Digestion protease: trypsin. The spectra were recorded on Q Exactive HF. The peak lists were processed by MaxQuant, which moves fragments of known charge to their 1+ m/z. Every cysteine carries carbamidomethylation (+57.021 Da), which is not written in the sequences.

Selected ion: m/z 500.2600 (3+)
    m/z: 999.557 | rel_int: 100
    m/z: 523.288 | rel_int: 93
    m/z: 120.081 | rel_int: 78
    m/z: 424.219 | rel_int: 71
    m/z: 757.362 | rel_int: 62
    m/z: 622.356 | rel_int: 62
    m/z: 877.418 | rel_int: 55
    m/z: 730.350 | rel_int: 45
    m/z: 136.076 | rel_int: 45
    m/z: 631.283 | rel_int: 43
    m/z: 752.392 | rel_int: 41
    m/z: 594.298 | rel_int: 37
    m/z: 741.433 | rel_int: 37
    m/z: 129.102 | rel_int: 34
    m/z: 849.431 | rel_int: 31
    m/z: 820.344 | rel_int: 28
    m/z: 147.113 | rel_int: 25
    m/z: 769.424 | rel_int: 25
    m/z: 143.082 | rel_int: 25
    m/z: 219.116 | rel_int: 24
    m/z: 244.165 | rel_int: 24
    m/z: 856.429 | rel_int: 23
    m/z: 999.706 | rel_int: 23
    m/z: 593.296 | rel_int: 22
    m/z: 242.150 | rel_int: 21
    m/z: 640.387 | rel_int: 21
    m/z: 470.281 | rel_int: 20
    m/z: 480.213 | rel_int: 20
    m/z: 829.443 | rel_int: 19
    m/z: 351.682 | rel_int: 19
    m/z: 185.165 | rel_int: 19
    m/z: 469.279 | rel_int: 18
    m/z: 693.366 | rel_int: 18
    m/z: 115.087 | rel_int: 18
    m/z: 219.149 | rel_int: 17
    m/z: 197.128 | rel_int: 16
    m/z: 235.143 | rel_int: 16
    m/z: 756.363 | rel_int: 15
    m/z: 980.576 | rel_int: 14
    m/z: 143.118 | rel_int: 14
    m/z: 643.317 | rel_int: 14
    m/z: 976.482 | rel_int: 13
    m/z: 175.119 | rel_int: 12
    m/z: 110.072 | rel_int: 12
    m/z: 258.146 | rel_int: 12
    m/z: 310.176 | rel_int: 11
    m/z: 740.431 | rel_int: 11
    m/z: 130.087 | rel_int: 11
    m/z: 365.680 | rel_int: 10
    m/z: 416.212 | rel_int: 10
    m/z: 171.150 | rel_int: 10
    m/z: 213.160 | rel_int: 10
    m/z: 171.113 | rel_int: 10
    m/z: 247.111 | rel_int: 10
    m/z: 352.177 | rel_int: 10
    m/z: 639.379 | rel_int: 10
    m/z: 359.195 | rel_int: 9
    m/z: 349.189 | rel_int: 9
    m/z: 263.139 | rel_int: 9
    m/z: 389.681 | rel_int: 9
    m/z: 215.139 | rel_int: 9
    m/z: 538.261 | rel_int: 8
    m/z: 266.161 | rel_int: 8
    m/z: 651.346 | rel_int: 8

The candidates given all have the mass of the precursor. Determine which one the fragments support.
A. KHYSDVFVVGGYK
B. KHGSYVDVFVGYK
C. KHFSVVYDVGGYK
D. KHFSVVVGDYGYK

The answer is A, KHYSDVFVVGGYK. Matched b and y ions: 12 for A, 3 for B, 6 for C and 3 for D.

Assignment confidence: 0.99
Interpreted peaks:
m/z 147.113: y(1)
m/z 310.176: y(2)
m/z 424.219: y(4)
m/z 523.288: y(5)
m/z 622.356: y(6)
m/z 769.424: y(7)
m/z 266.161: b(2)
m/z 631.283: b(5)
m/z 730.350: b(6)
m/z 365.680: b(6)^2
m/z 877.418: b(7)
m/z 976.482: b(8)
m/z 129.102: y(1)-H2O
m/z 130.087: y(1)-NH3
m/z 349.189: y(3)-H2O
m/z 752.392: y(7)-NH3
m/z 110.072: H immonium
m/z 120.081: F immonium
m/z 136.076: Y immonium